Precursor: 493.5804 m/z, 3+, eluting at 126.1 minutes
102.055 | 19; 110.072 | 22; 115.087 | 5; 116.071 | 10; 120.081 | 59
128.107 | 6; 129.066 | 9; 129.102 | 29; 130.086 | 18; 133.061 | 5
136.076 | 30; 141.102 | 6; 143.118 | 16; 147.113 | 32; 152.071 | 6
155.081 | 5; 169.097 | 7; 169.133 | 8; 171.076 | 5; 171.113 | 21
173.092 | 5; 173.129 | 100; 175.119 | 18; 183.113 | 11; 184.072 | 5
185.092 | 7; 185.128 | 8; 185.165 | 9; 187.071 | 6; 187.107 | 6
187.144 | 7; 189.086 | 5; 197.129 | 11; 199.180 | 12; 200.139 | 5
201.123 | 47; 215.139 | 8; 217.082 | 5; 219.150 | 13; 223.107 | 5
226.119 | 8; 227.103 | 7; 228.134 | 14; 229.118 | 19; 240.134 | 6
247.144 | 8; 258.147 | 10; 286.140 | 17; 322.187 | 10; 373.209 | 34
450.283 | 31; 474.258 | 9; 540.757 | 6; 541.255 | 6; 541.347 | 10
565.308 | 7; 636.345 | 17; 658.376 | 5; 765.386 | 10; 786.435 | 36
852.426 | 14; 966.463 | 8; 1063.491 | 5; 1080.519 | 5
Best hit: LGDLNNSEADFRK (firm)
Mods: none
Formula: C62H99N19O23
Monoisotopic mass: 1477.7161 Da
Precursor error: +2.2 ppm
Bonds covered: 10 of 12
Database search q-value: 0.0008
Protein match: Small ribosomal subunit protein eS1 (rps-3A, P48154)
Taxon: Caenorhabditis elegans
Residues the ladder does not order: L1-G2, F11-R12
Fragment matches: 120.081 imm. F, 147.113 y1, 450.283 y3, 129.102 y1-H2O, 171.113 b2, 102.055 imm. E, 130.086 y1-NH3, 636.345 y5, 286.140 b3, 143.118 a2, 852.426 y7, 258.147 a3, 765.386 y6, 966.463 y8, 565.308 y4, 541.255 y9++ 13C, 540.757 y9++

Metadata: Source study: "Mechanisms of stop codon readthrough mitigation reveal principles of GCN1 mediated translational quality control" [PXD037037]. The study's record names Caenorhabditis elegans and Homo sapiens. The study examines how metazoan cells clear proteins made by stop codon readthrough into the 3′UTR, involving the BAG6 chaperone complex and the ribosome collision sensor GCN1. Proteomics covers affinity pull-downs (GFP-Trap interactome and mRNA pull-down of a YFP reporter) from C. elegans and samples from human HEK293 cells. Proteolysis: trypsin. Instrument = Q Exactive HF; fragmentation = HCD.